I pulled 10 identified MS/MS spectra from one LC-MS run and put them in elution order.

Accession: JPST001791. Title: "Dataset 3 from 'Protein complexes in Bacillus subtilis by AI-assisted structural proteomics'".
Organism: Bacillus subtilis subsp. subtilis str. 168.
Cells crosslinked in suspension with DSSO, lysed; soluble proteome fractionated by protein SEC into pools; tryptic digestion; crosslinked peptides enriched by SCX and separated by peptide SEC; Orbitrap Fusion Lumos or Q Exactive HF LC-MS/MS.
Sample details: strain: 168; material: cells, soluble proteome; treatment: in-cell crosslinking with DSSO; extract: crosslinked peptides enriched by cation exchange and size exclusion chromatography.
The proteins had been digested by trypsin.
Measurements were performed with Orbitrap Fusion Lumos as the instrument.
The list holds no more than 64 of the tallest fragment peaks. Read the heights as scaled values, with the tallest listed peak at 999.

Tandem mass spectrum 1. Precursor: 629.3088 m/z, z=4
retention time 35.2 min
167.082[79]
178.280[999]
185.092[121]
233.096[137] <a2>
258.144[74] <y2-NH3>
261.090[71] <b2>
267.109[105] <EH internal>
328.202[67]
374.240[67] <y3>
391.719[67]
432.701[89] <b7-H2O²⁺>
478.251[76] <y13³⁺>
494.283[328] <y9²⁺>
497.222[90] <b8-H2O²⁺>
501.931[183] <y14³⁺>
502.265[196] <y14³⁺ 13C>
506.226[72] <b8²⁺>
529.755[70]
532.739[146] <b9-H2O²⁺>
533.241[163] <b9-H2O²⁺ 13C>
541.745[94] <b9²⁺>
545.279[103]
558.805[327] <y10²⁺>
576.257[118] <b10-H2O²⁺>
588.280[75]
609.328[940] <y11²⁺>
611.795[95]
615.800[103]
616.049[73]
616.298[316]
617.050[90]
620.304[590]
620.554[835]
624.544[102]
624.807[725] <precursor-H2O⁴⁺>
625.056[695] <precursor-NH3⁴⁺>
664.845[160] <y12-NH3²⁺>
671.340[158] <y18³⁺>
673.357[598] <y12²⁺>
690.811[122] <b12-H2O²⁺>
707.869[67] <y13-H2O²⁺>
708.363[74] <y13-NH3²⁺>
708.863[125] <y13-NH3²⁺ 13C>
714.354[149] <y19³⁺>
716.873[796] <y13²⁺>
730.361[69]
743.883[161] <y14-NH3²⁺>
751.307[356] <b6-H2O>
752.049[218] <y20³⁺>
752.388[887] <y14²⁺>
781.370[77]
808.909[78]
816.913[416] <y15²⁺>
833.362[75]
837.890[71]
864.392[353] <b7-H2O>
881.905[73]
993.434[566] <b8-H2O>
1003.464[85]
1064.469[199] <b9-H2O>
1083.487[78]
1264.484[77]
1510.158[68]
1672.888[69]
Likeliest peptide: EMLEHELEASQTEGTRAEVVQK (99%)
Monoisotopic mass: 2513.2068 Da
Protein's organism: Bacillus subtilis

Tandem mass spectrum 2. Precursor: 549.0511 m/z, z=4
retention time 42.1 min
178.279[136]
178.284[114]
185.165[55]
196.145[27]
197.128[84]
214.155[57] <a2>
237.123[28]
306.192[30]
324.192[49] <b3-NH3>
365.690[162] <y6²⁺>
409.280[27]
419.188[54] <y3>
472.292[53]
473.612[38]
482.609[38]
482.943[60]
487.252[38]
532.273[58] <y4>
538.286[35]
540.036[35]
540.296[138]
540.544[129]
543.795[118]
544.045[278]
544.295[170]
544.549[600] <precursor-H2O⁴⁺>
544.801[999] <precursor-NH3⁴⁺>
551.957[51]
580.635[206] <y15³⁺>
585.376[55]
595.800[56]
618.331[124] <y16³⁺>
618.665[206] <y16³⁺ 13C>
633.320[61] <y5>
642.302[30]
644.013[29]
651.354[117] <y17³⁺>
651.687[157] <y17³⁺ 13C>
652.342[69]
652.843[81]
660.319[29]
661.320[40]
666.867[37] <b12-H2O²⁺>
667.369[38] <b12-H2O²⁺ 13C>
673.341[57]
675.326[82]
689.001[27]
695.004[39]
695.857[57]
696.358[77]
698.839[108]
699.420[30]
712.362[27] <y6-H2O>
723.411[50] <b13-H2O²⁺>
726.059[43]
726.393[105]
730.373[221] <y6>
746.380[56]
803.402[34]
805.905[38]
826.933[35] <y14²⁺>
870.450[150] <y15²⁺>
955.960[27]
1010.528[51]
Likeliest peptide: QIVISSDRPPKEIPTLEDR (90%)
Monoisotopic mass: 2192.1801 Da
Protein's organism: Bacillus subtilis

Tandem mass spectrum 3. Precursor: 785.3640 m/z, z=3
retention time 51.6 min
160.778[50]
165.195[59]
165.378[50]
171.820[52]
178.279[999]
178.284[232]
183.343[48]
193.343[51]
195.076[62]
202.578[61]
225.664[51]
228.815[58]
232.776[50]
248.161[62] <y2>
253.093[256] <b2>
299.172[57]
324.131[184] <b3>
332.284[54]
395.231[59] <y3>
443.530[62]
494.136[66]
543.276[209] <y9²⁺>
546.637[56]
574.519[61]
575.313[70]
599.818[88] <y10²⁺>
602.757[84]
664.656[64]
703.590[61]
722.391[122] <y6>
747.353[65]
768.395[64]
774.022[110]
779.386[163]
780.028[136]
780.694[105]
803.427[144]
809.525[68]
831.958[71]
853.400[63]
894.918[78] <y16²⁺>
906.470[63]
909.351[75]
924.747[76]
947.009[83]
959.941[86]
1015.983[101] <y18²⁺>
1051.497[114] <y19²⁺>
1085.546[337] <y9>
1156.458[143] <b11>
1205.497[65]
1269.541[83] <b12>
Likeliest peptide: DHAIEMGSEADIPEHPMVFTK (90%)
Monoisotopic mass: 2353.0719 Da
Protein's organism: Bacillus subtilis

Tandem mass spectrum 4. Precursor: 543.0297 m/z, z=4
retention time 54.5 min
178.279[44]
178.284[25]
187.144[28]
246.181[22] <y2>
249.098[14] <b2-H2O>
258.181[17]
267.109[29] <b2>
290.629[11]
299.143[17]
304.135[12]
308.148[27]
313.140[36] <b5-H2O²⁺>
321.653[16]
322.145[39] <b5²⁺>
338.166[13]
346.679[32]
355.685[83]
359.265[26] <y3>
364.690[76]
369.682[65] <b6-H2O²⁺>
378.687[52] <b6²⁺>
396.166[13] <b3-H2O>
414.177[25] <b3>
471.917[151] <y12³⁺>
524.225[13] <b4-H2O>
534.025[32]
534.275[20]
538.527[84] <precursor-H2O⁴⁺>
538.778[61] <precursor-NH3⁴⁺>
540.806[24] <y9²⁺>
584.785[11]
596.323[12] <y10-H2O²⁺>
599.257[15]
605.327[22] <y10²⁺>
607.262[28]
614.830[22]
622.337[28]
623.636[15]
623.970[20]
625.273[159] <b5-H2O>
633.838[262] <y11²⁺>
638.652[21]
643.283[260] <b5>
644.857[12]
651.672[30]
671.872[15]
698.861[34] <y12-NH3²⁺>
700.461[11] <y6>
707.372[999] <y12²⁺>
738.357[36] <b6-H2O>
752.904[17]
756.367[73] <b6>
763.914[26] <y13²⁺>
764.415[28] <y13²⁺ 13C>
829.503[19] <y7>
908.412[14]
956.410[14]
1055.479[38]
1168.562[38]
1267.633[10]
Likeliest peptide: EHFQTIFGENHEELVLVK (99%)
Monoisotopic mass: 2168.0902 Da
Protein's organism: Bacillus subtilis

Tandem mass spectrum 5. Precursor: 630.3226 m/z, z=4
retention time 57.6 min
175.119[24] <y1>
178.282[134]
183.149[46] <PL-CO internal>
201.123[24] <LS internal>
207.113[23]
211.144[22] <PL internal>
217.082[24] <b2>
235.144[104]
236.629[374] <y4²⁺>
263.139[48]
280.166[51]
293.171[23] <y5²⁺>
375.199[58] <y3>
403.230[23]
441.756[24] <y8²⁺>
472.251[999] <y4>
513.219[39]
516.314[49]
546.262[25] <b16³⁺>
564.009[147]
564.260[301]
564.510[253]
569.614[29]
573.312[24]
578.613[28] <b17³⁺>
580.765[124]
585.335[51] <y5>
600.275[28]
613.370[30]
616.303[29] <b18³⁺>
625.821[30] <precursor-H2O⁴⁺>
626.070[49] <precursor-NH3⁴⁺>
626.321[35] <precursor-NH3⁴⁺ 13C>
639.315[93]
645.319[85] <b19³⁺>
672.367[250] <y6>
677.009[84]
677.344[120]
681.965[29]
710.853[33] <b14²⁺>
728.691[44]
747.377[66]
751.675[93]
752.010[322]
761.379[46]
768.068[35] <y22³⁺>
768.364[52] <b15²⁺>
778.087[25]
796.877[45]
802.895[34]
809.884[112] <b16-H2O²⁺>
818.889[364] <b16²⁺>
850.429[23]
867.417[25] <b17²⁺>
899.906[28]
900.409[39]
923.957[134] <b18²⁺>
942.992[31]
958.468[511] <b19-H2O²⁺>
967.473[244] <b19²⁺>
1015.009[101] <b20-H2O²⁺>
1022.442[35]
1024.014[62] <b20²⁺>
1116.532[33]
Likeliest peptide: TDSGVHAAGQVIHFDTPLSIPAER (90%)
Monoisotopic mass: 2517.2612 Da
Protein's organism: Bacillus subtilis

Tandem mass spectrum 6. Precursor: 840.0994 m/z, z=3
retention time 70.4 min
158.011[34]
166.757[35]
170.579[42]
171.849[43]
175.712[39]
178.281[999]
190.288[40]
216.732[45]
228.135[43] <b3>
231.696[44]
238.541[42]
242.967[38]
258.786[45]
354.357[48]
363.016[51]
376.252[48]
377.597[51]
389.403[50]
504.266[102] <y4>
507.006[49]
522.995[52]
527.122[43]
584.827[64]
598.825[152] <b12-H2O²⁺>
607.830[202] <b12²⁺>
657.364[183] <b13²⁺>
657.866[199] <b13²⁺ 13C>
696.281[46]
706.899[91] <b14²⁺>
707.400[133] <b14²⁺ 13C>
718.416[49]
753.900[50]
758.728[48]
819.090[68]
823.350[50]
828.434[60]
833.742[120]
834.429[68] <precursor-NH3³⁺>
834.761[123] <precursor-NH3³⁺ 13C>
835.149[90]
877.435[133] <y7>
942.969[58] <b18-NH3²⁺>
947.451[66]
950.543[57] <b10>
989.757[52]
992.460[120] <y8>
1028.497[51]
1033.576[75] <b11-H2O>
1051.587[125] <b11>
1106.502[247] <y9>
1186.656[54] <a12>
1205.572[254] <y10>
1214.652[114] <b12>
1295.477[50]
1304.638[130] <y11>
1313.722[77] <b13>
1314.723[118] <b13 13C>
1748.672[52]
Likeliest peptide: GGLLRPIEGGTYVVNDEMIEDLK (90%)
Monoisotopic mass: 2517.2785 Da
Protein's organism: Bacillus subtilis

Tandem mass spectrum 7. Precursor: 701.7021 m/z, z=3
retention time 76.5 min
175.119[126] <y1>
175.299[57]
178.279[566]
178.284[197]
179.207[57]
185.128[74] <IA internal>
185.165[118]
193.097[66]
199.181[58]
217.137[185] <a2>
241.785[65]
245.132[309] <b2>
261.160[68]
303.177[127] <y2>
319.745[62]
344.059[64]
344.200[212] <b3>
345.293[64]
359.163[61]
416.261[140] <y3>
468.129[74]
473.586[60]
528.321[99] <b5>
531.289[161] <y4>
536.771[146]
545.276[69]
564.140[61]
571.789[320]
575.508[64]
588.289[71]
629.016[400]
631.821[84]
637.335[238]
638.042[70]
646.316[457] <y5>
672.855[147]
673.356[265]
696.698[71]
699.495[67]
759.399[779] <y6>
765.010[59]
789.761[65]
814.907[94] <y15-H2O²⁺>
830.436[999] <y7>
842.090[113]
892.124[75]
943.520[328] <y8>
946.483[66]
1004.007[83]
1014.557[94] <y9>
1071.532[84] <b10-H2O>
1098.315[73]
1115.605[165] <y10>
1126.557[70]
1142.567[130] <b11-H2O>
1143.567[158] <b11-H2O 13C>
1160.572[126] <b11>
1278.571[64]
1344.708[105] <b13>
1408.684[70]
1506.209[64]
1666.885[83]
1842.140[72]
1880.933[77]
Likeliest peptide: MLVIAC[+71.0371]NTATAIALDDIQR (90%)
Protein's organism: Bacillus subtilis

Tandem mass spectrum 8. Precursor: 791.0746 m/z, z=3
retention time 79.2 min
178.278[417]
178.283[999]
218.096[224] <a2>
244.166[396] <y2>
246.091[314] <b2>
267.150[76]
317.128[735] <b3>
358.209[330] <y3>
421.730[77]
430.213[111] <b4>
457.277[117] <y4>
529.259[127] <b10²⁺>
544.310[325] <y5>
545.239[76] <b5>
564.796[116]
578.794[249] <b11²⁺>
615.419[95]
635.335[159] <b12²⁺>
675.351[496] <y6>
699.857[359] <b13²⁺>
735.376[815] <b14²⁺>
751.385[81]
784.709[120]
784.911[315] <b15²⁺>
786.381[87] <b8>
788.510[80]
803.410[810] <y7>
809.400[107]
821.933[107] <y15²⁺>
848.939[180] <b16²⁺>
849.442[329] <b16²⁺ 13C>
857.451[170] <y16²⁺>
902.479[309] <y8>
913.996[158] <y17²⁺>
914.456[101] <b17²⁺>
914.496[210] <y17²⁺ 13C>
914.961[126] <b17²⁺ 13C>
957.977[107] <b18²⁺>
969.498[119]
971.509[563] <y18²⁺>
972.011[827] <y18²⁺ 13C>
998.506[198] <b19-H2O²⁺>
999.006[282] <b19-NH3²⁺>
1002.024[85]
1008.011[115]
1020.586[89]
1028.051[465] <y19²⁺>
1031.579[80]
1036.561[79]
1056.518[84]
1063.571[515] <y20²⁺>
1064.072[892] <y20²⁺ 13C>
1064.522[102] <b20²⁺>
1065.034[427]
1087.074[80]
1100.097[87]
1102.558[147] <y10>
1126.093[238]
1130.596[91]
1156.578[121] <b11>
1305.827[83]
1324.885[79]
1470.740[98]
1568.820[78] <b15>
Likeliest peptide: C[+71.0371]AAIDLAGRDVLEAVQMSVNPK (90%)
Protein's organism: Bacillus subtilis

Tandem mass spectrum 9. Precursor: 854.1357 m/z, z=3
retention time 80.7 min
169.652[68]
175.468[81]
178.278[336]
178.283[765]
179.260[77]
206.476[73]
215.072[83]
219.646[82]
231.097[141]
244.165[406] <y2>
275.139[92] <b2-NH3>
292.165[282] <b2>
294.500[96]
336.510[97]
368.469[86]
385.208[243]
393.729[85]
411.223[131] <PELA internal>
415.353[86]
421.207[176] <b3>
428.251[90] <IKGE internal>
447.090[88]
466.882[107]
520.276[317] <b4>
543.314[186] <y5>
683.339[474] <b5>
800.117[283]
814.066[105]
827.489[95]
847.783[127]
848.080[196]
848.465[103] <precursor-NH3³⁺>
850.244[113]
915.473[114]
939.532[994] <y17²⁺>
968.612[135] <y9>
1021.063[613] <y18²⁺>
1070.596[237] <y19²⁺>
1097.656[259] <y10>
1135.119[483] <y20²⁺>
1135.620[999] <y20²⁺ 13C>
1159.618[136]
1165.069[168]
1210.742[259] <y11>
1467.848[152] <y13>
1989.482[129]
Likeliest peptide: YKEVYPELAEQLELAIKGELPK (90%)
Monoisotopic mass: 2559.3836 Da
Protein's organism: Bacillus subtilis

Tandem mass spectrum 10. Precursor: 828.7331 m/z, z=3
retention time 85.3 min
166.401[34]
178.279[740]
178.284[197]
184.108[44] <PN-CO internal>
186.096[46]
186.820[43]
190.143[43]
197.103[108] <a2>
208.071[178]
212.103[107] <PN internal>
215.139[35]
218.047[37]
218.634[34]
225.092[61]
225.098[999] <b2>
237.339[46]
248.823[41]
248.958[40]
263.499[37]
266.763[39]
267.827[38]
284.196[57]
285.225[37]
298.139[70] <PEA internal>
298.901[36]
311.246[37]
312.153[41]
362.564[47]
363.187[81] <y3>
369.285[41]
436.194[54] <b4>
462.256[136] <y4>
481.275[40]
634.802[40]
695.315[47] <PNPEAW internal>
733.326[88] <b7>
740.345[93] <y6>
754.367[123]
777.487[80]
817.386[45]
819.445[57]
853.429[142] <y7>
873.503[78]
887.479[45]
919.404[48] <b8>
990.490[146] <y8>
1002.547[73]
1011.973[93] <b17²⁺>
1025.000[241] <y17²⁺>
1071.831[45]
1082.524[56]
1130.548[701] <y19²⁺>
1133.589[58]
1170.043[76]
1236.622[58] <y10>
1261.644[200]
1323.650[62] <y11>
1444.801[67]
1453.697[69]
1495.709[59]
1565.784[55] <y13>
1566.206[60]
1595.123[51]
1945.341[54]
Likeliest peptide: SHPNPEAWLESFVHLYDVSEK (99%)
Monoisotopic mass: 2483.1757 Da
Protein's organism: Bacillus subtilis